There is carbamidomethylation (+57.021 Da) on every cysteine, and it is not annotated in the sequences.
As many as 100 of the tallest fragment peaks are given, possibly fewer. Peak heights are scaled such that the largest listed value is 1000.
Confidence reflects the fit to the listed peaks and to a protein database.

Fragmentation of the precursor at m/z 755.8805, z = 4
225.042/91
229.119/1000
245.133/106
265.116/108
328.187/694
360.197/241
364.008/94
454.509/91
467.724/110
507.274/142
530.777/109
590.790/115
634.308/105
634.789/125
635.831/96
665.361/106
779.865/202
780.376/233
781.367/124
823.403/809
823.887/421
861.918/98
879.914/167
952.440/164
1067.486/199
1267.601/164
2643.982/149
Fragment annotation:
y3+ +ANR 360.20
y7+ 823.40
y9+ +DE 1067.49
y10++ +L 590.79
y11+ +S 1267.60
y11++ 634.31
y14++ +SGF 779.87
y16++ +LS 879.91
b2+ +DL 229.12
b3+ +V 328.19
y8-H2O++ 467.72
int(ML) 245.13
Hits:
- DLVMLLYETALLSSGFSLDEPQTHANR - 0.90
Modifications: none
Formula: C133H210N34O44S
Calculated mass: 3019.4961 Da
Share of listed intensity explained: 65%
Backbone bonds with an ion: 9 of 26
Protein: Hsp90 (TRIADDRAFT_57068, B3S0J1)
Location: 653-679
Observed mass: 3019.493 Da

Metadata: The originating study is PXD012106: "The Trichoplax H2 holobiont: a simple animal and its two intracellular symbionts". Species: Trichoplax sp. H2. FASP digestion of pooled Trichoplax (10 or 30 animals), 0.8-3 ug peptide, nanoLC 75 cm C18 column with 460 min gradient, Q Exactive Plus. Recorded for this sample: material: whole animals. The digesting enzyme was trypsin. Ion dissociation was performed by HCD.